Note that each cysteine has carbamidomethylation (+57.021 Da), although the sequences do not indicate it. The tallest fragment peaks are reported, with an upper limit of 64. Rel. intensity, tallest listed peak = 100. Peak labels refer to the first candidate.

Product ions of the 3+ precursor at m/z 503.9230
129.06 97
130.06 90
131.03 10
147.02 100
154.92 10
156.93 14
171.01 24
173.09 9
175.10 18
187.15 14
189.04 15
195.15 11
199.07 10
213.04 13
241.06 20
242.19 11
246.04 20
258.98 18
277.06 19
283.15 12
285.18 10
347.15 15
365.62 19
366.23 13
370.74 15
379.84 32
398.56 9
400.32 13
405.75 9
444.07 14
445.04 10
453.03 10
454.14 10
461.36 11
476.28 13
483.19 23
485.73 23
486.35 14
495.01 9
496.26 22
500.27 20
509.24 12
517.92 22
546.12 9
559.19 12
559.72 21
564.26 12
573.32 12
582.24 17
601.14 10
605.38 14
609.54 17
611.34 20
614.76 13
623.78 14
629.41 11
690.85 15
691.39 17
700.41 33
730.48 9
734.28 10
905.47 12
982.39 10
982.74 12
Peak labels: 129.06 is y1-18 | 147.02 is y1 | 189.04 is a2 | 199.07 is b2-18 | 246.04 is y2 | 347.15 is y3 | 379.84 is b6-18^2 | 476.28 is y4 | 483.19 is b4-18 | 517.92 is b8^2 | 582.24 is b9^2 | 605.38 is y5 | 611.34 is b5-18 | 629.41 is b5 | 690.85 is y11^2 | 734.28 is y6 | 905.47 is b7
Potential peptides:
* ESQRKFEEETVK, very strong
Modified residues: none
Chemical formula: C64H104N18O24
Error: +0.1 ppm
Species: Homo sapiens
Precursor neutral mass: 1508.747 Da
Residues the ladder does not order: S2-K5

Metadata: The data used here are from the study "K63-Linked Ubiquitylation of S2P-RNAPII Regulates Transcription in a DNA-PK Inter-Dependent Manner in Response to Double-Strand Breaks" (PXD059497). The sample was sourced from Homo sapiens. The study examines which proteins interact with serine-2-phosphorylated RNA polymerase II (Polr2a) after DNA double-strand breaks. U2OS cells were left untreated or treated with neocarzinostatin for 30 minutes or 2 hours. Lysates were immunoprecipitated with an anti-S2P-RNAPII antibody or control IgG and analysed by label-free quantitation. Sample conditions: strain: U2OS; material: cell lysate immunoprecipitate; treatment: neocarzinostatin; time: 2 h; antibody: S2P-RNAPII; extract: immunoprecipitation, on-bead digestion. The protein sample was treated with trypsin for digestion. The instrument was Orbitrap Fusion Lumos, and the fragmentation method was HCD. MS2 resolution: low (0.5 m/z tolerance).